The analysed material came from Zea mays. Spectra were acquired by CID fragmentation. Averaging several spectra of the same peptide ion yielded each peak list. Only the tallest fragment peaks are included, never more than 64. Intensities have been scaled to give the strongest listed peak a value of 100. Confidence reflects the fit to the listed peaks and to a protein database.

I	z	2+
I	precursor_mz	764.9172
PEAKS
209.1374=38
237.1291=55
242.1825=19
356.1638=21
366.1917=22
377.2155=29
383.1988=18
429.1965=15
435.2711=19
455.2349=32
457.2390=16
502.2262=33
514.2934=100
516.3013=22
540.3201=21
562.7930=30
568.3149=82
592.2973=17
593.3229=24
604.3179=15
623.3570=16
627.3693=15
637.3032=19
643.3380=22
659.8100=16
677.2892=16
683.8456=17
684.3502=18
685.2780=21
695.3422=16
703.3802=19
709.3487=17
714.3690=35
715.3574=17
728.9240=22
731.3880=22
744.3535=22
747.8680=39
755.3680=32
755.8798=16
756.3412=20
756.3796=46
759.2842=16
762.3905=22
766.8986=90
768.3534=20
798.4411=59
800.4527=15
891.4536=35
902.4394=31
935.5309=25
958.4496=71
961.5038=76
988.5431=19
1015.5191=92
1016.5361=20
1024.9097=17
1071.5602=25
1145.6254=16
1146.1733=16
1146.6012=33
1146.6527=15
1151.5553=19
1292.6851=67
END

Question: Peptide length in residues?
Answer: The peptide is 14 residues long.

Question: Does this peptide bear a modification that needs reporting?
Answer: No, none to report.

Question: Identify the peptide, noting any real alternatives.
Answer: HVFAIYGNLPQAAK
Posterior probability: 99%

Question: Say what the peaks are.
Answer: 209.1374 [a2] | 237.1291 [b2] | 366.1917 [b3-H2O] | 455.2349 [b4] | 514.2934 [y5] | 540.3201 [a5] | 568.3149 [b5] | 627.3693 [y6] | 703.3802 [a6] | 731.3880 [b6] | 755.8798 [parent-H2O++] | 756.3796 [parent-NH3++] | 798.4411 [y8] | 902.4394 [b8] | 961.5038 [y9] | 1015.5191 [b9] | 1016.5361 [b9 iso1] | 1145.6254 [y11] | 1292.6851 [y12]

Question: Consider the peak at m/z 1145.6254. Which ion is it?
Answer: m/z 1145.6254 = y11; the last 11 residues (AIYGNLPQAAK), charge 1+.

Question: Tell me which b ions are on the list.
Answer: b2, b4, b5, b6, b8 and b9.

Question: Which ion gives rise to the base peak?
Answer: m/z 514.2934 is identified as y5, representing the last 5 residues (PQAAK), charge 1+.